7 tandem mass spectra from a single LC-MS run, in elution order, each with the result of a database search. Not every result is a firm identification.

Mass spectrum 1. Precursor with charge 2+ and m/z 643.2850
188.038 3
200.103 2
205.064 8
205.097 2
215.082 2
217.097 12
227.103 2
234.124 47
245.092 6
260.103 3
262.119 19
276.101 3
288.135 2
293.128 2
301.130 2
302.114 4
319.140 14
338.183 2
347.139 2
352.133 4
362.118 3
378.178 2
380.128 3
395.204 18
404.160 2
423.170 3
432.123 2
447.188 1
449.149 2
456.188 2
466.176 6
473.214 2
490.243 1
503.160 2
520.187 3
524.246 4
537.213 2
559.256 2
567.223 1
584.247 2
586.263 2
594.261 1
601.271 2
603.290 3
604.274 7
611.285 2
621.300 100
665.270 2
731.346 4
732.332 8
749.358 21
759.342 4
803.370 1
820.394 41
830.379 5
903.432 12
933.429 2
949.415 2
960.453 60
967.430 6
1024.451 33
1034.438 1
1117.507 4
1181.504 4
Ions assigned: 621.30 = y5, 960.45 = y9-CH4SO, 234.12 = a2, 820.39 = y7, 1024.45 = y9, 749.36 = y6, 262.12 = b2, 395.20 = y3, 319.14 = b3, 903.43 = y8-CH4SO, 205.06 = GM[+15.9949] internal, 732.33 = y6-NH3, 604.27 = y5-NH3, 245.09 = b2-NH3, 967.43 = y8, 466.18 = b4, 731.35 = y6-H2O, 352.13 = FGM[+15.9949] internal, 524.25 = y4, 302.11 = b3-NH3, 423.17 = FGM[+15.9949]A internal, 276.10 = GM[+15.9949]A internal, 603.29 = y5-H2O, 520.19 = b5-NH3, 586.26 = y10 2+, 347.14 = M[+15.9949]AQ internal, 611.29 = precursor-CH4SO 2+, 338.18 = y2, 537.21 = b5, 404.16 = GM[+15.9949]AQ internal, 449.15 = b4-NH3, 949.42 = y8-H2O, 378.18 = y3-NH3, 200.10 = AQ internal, 473.21 = b5-CH4SO, 205.10 = FG internal, 601.27 = b6-CH4SO, 665.27 = b6, 227.10 = PE internal, 301.13 = b3-H2O, 803.37 = y7-NH3, 447.19 = PEGY internal
Peptide call: NFGM[+15.9949]AQPEGYR (prob. 0.99)
Intensity explained: 88%

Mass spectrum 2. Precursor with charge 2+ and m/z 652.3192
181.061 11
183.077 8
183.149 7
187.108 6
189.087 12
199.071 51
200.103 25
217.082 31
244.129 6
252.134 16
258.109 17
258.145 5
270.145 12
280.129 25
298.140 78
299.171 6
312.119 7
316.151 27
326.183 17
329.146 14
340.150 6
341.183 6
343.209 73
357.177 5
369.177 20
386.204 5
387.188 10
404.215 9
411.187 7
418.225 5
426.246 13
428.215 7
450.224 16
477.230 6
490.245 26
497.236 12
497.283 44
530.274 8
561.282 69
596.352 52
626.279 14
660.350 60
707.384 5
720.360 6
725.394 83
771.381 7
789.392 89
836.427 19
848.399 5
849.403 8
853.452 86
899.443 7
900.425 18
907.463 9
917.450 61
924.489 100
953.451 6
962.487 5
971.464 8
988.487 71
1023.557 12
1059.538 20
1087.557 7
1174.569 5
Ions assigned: 199.07 = b2-H2O, 217.08 = b2, 189.09 = a2, 1087.56 = y12, 1174.57 = y13
Peptide call: ESGGGLVQPGGSMK (prob. 0.60)

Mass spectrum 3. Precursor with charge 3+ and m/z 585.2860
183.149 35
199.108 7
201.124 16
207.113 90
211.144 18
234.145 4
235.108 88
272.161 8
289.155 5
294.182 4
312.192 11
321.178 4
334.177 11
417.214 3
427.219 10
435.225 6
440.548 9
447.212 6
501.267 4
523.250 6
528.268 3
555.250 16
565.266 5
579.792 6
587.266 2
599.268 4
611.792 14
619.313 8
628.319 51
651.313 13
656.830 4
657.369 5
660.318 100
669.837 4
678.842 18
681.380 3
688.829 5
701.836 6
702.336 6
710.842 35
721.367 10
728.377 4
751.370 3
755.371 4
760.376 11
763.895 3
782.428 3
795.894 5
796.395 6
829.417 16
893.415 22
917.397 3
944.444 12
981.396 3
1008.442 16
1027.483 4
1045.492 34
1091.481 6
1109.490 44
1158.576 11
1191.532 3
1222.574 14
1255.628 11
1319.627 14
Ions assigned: 660.32 = y12 2+, 207.11 = a2, 235.11 = b2, 628.32 = y12-CH4SO 2+, 1109.49 = y10, 710.84 = y13 2+, 183.15 = PL-CO internal, 1045.49 = y10-CH4SO, 893.42 = y8, 211.14 = PL internal, 678.84 = y13-CH4SO 2+, 555.25 = y10 2+, 1008.44 = y9, 201.12 = VT internal, 829.42 = y8-CH4SO, 1319.63 = y12, 611.79 = y11 2+, 1222.57 = y11, 651.31 = y12-H2O 2+, 944.44 = y9-CH4SO, 312.19 = TPL internal, 1158.58 = y11-CH4SO, 334.18 = b3, 760.38 = y14 2+, 1255.63 = y12-CH4SO, 427.22 = PLTD internal, 721.37 = y6, 272.16 = AVT internal, 199.11 = TP internal, 579.79 = y11-CH4SO 2+, 796.40 = y15 2+ iso1, 523.25 = y10-CH4SO 2+, 435.23 = b4, 702.34 = y13-H2O 2+ iso1, 701.84 = y13-H2O 2+, 1091.48 = y10-H2O, 447.21 = y8 2+, 565.27 = y5, 795.89 = y15 2+, 657.37 = y6-CH4SO, 599.27 = PLTDGD internal, 294.18 = TPL-H2O internal, 321.18 = y3, 501.27 = y5-CH4SO, 728.38 = y14-CH4SO 2+, 234.15 = y2, 417.21 = b4-H2O, 751.37 = y14-H2O 2+, 763.90 = y15-CH4SO 2+
Peptide call: YAVTPLTDGDRPM[+15.9949]SSK (prob. 0.99)
Intensity explained: 93%

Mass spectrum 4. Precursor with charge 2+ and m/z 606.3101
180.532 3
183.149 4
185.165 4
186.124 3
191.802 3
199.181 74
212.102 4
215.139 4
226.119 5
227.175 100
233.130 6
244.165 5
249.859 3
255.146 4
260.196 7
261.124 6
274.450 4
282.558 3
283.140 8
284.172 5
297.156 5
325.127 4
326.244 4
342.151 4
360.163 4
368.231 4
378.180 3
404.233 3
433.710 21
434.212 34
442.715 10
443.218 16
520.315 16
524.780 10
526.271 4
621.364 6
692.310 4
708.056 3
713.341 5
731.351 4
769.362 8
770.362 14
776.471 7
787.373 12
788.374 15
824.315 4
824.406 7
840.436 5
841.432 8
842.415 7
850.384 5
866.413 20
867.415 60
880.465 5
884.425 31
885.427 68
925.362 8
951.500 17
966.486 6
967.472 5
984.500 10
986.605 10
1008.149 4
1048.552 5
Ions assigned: 951.50 = y8, 520.32 = y4, 524.78 = y9 2+, 260.20 = y2, 233.13 = a2, 261.12 = b2, 621.36 = y5, 1048.55 = y9, 880.47 = y7, 692.31 = b6
Peptide call: YPAQMTPYLK (prob. 0.90)
Intensity explained: 11%

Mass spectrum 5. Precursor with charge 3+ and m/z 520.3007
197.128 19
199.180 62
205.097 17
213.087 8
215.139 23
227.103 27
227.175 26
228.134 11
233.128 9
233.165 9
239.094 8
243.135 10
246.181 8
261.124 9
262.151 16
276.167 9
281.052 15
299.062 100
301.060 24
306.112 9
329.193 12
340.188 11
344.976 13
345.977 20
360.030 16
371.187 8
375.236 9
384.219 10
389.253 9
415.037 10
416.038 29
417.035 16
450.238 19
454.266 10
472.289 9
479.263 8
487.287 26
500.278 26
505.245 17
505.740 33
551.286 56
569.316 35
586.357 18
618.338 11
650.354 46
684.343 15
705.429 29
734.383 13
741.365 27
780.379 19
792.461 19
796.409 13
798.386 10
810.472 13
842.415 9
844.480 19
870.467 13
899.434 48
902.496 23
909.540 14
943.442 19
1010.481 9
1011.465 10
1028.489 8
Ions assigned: 551.29 = y5, 650.35 = y6, 705.43 = b7-H2O, 487.29 = y5-CH4SO, 450.24 = y4, 792.46 = b8-H2O, 586.36 = y6-CH4SO, 909.54 = b9, 810.47 = b8, 246.18 = y2
Peptide call: LKPEIAASVVTGM[+15.9949]VK (prob. 0.90)
Intensity explained: 20%

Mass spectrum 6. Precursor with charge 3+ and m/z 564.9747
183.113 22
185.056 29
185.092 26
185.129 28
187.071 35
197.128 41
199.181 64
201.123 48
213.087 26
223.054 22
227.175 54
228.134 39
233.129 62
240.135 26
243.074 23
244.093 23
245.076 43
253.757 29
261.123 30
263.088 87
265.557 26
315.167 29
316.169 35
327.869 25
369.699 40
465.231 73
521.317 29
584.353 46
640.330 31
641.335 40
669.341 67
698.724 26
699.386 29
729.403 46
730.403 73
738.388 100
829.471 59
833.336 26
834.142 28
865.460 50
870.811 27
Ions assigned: 738.39 = y7, 369.70 = y7 2+, 641.34 = y6, 228.13 = b2
Peptide call: VQMALIALDPSNGHVK (prob. 0.60)

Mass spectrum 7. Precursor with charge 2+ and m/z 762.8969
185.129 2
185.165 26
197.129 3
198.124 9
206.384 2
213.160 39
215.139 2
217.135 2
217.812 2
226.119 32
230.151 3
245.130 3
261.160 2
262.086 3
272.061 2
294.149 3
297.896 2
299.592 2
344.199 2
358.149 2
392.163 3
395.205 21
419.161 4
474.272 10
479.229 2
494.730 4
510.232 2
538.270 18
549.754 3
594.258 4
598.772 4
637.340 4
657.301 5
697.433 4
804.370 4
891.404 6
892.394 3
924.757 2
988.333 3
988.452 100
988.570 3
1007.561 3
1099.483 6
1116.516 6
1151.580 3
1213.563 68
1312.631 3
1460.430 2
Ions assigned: 988.45 = y8, 1213.56 = y10, 213.16 = b2, 226.12 = PQ internal, 185.17 = a2, 395.21 = y3, 198.12 = PQ-CO internal, 1116.52 = y9, 891.40 = y7, 1099.48 = y9-NH3, 657.30 = y5, 804.37 = y6, 598.77 = y10-NH3 2+, 494.73 = y8 2+, 594.26 = PSFFD internal, 549.75 = y9-H2O 2+, 197.13 = VP internal, 1312.63 = y11, 479.23 = PSFF internal, 510.23 = y4
Peptide call: VLVPQPSFFDYGR (prob. 0.99)
Intensity explained: 78%

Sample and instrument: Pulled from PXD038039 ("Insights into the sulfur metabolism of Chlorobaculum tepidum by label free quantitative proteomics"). Sample source (organism): Chlorobaculum tepidum TLS. Digestion: trypsin. Which fragmentation method? HCD.